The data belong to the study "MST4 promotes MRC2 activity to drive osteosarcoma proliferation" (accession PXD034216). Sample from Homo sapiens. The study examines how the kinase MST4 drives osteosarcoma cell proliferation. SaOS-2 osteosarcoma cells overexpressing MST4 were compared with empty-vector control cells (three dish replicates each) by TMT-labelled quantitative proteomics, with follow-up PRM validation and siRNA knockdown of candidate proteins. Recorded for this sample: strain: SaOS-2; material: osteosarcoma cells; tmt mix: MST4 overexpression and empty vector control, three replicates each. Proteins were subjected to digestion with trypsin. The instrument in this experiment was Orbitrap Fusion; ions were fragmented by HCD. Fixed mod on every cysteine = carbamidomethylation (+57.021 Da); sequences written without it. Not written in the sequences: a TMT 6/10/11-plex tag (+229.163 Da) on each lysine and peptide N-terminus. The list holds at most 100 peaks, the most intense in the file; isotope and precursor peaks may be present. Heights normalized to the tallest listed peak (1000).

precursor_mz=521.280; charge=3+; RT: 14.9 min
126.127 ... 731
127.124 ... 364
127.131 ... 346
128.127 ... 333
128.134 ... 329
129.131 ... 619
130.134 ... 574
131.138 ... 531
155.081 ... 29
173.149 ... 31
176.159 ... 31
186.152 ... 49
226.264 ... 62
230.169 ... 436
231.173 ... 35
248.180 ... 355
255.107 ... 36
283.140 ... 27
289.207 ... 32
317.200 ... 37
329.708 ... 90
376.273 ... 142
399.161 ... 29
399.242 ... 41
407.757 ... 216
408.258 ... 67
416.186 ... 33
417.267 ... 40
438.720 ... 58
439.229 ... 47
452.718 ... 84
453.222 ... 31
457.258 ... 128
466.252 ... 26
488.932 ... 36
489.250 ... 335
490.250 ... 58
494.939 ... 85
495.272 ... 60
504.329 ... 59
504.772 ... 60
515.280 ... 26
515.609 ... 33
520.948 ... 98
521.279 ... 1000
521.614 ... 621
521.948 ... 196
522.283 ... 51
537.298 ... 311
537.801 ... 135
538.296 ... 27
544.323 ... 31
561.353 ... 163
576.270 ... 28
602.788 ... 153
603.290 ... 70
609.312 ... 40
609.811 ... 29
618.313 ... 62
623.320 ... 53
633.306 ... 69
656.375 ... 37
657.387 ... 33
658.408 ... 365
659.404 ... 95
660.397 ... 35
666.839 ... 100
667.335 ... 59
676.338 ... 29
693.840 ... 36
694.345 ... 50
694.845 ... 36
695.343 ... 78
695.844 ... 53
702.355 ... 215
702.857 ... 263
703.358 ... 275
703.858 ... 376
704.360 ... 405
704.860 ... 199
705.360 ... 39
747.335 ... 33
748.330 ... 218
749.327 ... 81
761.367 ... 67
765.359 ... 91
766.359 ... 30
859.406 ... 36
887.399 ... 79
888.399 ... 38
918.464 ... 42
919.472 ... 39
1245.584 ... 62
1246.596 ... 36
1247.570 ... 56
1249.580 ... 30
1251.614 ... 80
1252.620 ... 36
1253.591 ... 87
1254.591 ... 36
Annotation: 376.273 [y(1)], 504.329 [y(2)], 561.353 [y(3)], 658.408 [y(4)], 329.708 [y(4)(2+)], 407.757 [y(5)(2+)], 537.298 [y(8)(2+)], 623.320 [y(10)(2+)], 317.200 [b(1)], 489.250 [b(3)], 633.306 [b(5)], 748.330 [b(6)], 452.718 [b(7)(2+)], 544.323 [y(3)-NH3], 399.242 [y(5)-NH3(2+)], 887.399 [b(7)-NH3], 289.207 [a(1)], 515.280 [p-H2O(3+)], 515.609 [p-NH3(3+)], 521.279 [p(3+)], 283.140 [int PGQ], 416.186 [int SGDR], 230.169 [cleaved tag], 126.127 [reporter], 127.124 [reporter], 127.131 [reporter], 128.127 [reporter], 128.134 [reporter], 129.131 [reporter], 130.134 [reporter], 131.138 [reporter], 231.173 [cleaved tag 13C], 408.258 [y(5)(2+) 13C], 453.222 [b(7)(2+) 13C], 490.250 [b(3) 13C], 521.614 [p(3+) 13C], 521.948 [p(3+) 13C2], 522.283 [p(3+) 13C3], 537.801 [y(8)(2+) 13C], 749.327 [b(6) 13C], 888.399 [b(7)-NH3 13C]
ID: SGDSGDRPGQK (0.99)
Calculated monoisotopic mass: 1560.8262 Da; Intensity explained: 65%; Bond coverage: 8 of 10; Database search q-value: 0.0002; From protein: Zinc finger homeobox protein 3 (ZFHX3, Q15911); Protein positions: 2937-2947; Taxon: Homo sapiens; Observed mass: 1560.818 Da; Order not fixed by the main ion series: G2-D3, S4-G5